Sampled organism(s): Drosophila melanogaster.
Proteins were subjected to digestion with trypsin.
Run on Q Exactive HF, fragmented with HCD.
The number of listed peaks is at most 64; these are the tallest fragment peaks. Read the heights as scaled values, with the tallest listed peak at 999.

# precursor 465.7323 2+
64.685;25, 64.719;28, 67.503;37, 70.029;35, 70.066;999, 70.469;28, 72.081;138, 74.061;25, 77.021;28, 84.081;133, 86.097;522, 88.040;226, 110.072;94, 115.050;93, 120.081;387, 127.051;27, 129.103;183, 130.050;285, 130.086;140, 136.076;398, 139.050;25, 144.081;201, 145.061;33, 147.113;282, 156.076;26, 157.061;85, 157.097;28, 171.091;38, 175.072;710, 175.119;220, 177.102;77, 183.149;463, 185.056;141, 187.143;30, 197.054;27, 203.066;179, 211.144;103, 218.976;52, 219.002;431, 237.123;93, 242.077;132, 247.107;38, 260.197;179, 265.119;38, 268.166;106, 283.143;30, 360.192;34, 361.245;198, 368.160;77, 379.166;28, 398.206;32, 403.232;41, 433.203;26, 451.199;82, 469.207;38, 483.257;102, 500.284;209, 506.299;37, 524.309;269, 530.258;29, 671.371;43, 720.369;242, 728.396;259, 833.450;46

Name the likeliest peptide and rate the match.
DSGFYTLK
Match confidence: 99%
Could also be: n/a

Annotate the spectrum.
| m/z | ion |
|---|---|
| 74.061 | immonium T |
| 84.081 | immonium K-NH3 |
| 86.097 | immonium L/I |
| 88.040 | a1 |
| 120.081 | immonium F |
| 127.051 | int(SG-H2O) |
| 129.103 | y1-H2O |
| 130.086 | y1-NH3 |
| 136.076 | immonium Y |
| 145.061 | int(SG) |
| 147.113 | y1 |
| 175.072 | a2 |
| 185.056 | b2-H2O |
| 203.066 | b2 |
| 237.123 | int(YT-CO) |
| 242.077 | b3-H2O |
| 247.107 | int(YT-H2O) |
| 260.197 | y2 |
| 265.119 | int(YT) |
| 361.245 | y3 |
| 368.160 | int(GFY) |
| 469.207 | int(GFYT) |
| 506.299 | y4-H2O |
| 524.309 | y4 |
| 671.371 | y5 |
| 728.396 | y6 |

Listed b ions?
b2.

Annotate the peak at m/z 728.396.
Ion: y6. m/z: 728.396. Corresponds to the last 6 residues (GFYTLK), charge 1+.